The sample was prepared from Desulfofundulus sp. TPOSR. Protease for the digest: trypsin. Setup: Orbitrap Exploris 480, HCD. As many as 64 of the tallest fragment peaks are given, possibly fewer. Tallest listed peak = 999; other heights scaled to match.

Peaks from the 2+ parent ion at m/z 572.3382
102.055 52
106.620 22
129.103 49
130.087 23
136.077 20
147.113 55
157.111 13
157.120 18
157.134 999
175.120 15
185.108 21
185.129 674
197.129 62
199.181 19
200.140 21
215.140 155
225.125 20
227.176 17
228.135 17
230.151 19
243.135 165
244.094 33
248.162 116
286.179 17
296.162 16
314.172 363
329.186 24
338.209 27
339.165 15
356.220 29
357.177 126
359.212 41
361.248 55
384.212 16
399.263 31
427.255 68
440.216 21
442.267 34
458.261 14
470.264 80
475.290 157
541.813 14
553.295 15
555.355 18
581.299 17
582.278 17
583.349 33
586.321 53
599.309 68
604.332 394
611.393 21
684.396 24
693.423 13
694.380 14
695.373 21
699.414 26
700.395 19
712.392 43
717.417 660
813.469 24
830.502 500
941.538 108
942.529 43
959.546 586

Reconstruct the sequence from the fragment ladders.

The precursor appears at m/z 572.3382 with charge 2+; its neutral mass is 1142.662 Da.

y ladder (C-terminus first), start = water + proton (19.018):
y1 147.113: +128.095 = K
y2 248.162: +101.049 = T
y3 361.248: +113.086 = L/I
y4 475.290: +114.042 = N
y5 604.332: +129.042 = E
y6 717.417: +113.085 = L/I
y7 830.502: +113.085 = L/I
y8 959.546: +129.044 = E
Last y -> MH+ (whole peptide): 184.12 = maybe A + L/I; order not shown

b series | from N-terminus | start H+ (1.007):
b2 185.129: +184.122 = maybe A + L/I; order not shown
b3 314.172: +129.043 = E
b4 427.255: +113.083 = L/I

The steps fix [184.122 Da]ELLENLTK, where a mass stands for residues that they leave open. L is written for L/I.

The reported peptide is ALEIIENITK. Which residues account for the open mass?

- AL: calculated 184.121, observed 184.122
Peptide mass: 1142.655 Da (calculated).

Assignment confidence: 99%
Explained peaks: 102.055: immonium E | 129.103: y1-H2O | 130.087: y1-NH3 | 147.113: y1 | 157.134: a2 | 185.129: b2 | 197.129: internal IT-H2O | 199.181: internal II-CO | 200.140: internal NI-CO | 215.140: internal IT | 225.125: internal LE-H2O | 227.176: internal II | 228.135: internal NI | 230.151: y2-H2O | 243.135: internal LE | 244.094: internal EN | 248.162: y2 | 286.179: a3 | 296.162: b3-H2O | 314.172: b3 | 329.186: internal NIT | 338.209: internal LEI-H2O | 339.165: internal IEN-H2O | 356.220: internal LEI | 357.177: internal IEN | 359.212: y6++ | 361.248: y3 | 399.263: a4 | 427.255: b4 | 458.261: y4-NH3 | 470.264: internal IIEN | 475.290: y4 | 586.321: y5-H2O | 604.332: y5 | 700.395: y6-NH3 | 717.417: y6 | 813.469: y7-NH3 | 830.502: y7 | 941.538: y8-H2O | 959.546: y8